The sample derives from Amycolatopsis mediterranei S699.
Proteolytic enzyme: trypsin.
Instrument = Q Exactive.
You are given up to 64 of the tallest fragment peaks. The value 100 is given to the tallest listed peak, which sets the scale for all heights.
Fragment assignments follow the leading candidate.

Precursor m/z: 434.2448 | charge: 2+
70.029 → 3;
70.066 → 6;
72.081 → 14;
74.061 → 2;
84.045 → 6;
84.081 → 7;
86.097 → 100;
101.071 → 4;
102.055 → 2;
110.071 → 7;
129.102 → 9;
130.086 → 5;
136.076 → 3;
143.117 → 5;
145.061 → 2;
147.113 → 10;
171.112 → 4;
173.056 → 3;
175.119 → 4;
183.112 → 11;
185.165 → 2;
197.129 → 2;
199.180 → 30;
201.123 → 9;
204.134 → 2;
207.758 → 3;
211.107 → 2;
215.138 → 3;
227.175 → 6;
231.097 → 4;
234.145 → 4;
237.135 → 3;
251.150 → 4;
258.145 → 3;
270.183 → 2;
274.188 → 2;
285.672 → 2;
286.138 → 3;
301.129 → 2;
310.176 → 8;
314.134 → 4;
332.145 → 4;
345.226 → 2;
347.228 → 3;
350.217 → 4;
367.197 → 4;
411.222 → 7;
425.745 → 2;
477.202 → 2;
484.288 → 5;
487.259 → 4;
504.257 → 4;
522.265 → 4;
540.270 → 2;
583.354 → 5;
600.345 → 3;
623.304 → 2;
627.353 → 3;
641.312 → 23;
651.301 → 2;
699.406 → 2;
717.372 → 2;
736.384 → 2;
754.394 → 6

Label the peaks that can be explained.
{"86.10": "imm L/I", "199.18": "a2", "641.31": "y5", "147.11": "y1", "129.10": "y1-H2O", "310.18": "y2", "411.22": "y3", "84.08": "imm K-NH3", "84.05": "imm E-H2O", "227.18": "b2", "754.39": "y6", "130.09": "y1-NH3", "231.10": "int TE", "332.15": "int TET", "314.13": "int TET-H2O", "215.14": "int LT", "136.08": "imm Y", "540.27": "y4", "623.30": "y5-H2O", "736.38": "y6-H2O", "102.06": "imm E", "197.13": "int LT-H2O", "74.06": "imm T"}

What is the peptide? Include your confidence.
{"LLTETYK": "99%"}

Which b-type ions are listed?
b2.

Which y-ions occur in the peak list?
y1, y2, y3, y4, y5 and y6.

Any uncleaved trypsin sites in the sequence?
None were missed.